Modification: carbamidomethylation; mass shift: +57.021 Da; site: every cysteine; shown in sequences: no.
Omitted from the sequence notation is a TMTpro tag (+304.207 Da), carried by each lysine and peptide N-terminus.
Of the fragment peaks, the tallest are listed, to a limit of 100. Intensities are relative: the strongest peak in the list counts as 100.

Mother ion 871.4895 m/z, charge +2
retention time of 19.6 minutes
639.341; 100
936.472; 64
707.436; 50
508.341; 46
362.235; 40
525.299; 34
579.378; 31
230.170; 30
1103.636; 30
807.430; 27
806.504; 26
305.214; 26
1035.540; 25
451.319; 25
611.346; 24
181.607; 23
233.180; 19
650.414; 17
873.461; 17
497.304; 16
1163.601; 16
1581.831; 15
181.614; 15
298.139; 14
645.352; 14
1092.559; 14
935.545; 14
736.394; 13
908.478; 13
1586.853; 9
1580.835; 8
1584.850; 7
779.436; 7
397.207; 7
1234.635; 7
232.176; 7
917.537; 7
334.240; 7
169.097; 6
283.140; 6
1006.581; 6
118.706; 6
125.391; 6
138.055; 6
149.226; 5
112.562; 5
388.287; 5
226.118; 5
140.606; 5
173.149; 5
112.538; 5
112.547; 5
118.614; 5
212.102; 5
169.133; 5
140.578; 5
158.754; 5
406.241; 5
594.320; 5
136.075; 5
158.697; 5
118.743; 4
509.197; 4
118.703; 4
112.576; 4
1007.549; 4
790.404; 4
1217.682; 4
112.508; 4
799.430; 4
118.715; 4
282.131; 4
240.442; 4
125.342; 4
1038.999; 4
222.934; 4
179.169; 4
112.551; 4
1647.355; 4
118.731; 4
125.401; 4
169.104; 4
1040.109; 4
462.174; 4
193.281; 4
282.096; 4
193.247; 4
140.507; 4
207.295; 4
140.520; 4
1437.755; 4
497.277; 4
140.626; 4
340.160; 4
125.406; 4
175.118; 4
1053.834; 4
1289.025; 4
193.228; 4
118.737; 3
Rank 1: GYNPAEVGAAGK - 99%
Modifications: only the fixed ones
Formula: C65[13C]14H126N16[15N]4O23
Share of listed intensity explained: 65%
Bond coverage: 11 of 11
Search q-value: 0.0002
Source protein: Translation initiation factor eIF2B subunit epsilon (EIF2B5, Q13144)
Location: 482-493
Observed mass: 1740.964 Da
Labelled peaks: 451.319 y1 | 508.341 y2 | 579.378 y3 | 650.414 y4 | 707.436 y5 | 806.504 y6 | 935.545 y7 | 1006.581 y8 | 1103.636 y9 | 1217.682 y10 | 362.235 b1 | 525.299 b2 | 639.341 b3 | 736.394 b4 | 807.430 b5 | 936.472 b6 | 1035.540 b7 | 1092.559 b8 | 1163.601 b9 | 1234.635 b10 | 917.537 y7-H2O | 790.404 b5-NH3 | 334.240 a1 | 497.304 a2 | 611.346 a3 | 779.436 a5 | 908.478 a6 | 1007.549 a7 | 169.097 PA internal | 212.102 NP internal | 283.140 NPA internal | 298.139 PAE internal | 397.207 PAEV internal | 136.075 imm. Y | 305.214 whole tag

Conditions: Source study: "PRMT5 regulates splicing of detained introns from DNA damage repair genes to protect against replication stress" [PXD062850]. This sample is of Homo sapiens origin. Sample conditions: material: Merkel cell carcinoma cells. Cleaved with trypsin. The mass spectrometer used was Orbitrap Eclipse, with HCD as the fragmentation method.